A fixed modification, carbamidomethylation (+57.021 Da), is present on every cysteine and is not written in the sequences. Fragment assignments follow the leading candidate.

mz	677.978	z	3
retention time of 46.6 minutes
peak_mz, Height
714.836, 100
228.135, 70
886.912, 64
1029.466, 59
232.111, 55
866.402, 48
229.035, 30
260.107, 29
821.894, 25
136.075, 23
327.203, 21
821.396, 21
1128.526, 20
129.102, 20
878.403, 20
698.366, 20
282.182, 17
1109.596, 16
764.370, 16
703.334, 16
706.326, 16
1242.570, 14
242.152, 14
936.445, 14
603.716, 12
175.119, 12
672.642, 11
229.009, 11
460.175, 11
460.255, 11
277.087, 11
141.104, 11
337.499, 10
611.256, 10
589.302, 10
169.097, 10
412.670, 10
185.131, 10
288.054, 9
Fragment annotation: 175.12 is y1 +R, 460.26 is y3 +ER, 698.37 is y5 +HT, 714.84 is y12++, 764.37 is y13++ +V, 821.40 is y14++ +N, 886.91 is y15++ +M, 936.45 is y16++ +V, 260.11 is b2 +CV, 706.33 is y12-NH3++, 878.40 is y15-NH3++, 232.11 is a2, 821.89 is y14++ isotope
Top hit: CVMNVPSLCGTDHTERR
Estimated confidence: 99%
Matched intensity: 44%
Backbone bonds with an ion: 8 of 16
Protein match: Protein kinase C beta type (PRKCB, P05771)
Residues: 143-159
Protein's organism: Homo sapiens
Residues whose order the peaks leave open: P6-D12, H13-T14, E15-R16
Likely interfering peptide: INVYYNEAAGNK (2+), giving 228.14 is b2, 327.20 is b3, 703.33 is y7, 866.40 is y8, 1029.47 is y9, 1128.53 is y10, 1242.57 is y11

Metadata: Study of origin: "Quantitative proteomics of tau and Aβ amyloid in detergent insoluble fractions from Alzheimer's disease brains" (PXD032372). This one is from Homo sapiens. The sample: material: frontal cortex; clinical group: Alzheimer's disease. Protein cleavage by trypsin. The instrument was Orbitrap Eclipse, and the fragmentation method was HCD.